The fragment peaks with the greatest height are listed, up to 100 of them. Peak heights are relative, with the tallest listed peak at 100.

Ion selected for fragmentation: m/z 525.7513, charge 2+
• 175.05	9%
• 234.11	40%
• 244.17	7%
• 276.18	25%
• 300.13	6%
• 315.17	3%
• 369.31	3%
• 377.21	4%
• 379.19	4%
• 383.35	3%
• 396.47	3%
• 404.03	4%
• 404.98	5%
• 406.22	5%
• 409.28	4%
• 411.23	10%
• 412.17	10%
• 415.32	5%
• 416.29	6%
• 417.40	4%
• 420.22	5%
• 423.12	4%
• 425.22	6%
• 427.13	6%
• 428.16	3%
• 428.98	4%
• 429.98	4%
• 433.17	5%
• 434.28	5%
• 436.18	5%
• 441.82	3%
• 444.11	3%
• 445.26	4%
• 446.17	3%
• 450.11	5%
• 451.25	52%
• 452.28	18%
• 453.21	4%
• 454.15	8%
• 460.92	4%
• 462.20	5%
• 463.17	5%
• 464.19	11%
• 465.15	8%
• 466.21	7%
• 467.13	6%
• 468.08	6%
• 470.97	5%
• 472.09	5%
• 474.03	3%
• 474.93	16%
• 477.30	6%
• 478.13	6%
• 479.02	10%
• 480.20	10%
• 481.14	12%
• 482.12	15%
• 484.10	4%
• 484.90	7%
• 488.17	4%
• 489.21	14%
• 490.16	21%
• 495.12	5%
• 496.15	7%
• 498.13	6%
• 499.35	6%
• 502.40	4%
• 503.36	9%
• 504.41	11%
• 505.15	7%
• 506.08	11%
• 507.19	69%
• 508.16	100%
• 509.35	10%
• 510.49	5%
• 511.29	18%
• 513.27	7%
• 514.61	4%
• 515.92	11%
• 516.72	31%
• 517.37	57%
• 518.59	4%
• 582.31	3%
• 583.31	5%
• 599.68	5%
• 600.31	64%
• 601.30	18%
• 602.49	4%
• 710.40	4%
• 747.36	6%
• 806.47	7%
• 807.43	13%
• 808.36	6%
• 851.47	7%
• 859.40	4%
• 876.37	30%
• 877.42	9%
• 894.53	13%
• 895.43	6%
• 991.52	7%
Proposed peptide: RSPSGDFER [99%]
Mods: none | Theoretical neutral mass: 1049.4890 Da | Precursor error: -0.9 ppm | Explained intensity: 27% | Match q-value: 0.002 | Protein match: Transcriptional/translational repressor BpuR (bpuR, O51076)
Fragment assignments:
| m/z | ion |
|---|---|
| 175.05 | y(1) |
| 244.17 | b(2) |
| 411.23 | b(4)-17 |
| 451.25 | y(3) |
| 452.28 | y(3) isotope |
| 516.72 | precursor-18^2+ |
| 582.31 | b(6)-18 |
| 583.31 | b(6)-17 |
| 600.31 | b(6) |
| 601.30 | b(6) isotope |
| 710.40 | y(6) |
| 747.36 | b(7) |
| 807.43 | y(7) |
| 808.36 | y(7) isotope |
| 859.40 | b(8)-17 |
| 876.37 | b(8) |
| 894.53 | y(8) |
| 895.43 | y(8) isotope |

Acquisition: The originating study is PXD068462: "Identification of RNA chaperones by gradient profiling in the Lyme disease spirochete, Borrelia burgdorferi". Sample organism: Borreliella burgdorferi. Experimental condition: run type: fraction series; strain: B31-5A4; material: cell lysate; medium: BSK-II medium; extract: glycerol gradient 10-40% fraction; fraction: fraction 3. Proteins were subjected to digestion with trypsin. Measured on LTQ Orbitrap Velos (CID). Fragment m/z values are accurate only to about 0.5.